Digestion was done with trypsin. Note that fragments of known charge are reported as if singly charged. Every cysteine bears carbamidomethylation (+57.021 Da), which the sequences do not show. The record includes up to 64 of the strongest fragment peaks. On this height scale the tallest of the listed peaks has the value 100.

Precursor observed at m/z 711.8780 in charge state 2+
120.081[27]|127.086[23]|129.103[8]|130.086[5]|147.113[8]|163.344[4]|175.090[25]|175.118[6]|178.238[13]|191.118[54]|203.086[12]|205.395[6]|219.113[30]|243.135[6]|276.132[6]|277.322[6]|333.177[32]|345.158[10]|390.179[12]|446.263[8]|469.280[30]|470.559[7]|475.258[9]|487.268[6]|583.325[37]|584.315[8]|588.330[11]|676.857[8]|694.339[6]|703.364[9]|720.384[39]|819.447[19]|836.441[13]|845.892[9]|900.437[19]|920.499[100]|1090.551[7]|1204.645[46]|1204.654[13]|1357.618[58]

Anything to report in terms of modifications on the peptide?
None to report.

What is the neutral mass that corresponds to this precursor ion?
First m/z − 1.00728, then × 2: 1421.741 Da.

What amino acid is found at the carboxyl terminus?
Lysine, K.

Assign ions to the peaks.
120.081 imm. F, 129.103 y1-H2O+, 130.086 y1-NH3+, 147.113 y1+, 191.118 a2+, 219.113 b2+, 276.132 b3+, 333.177 y3+, 390.179 b4+, 446.263 y4+, 583.325 y5+, 720.384 y6+, 819.447 y7+, 920.499 y8+, 1204.645 y11+

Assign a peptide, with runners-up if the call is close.
AFGNITVHHIGEK (confident, 99%)

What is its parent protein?
protein-tyrosine-phosphatase (LOC113497970, A0A7E5VZB1, Trichoplusia ni), residues 996 to 1008.

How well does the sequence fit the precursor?
Since the calculated m/z is 711.8781, the error works out to -0.1 ppm.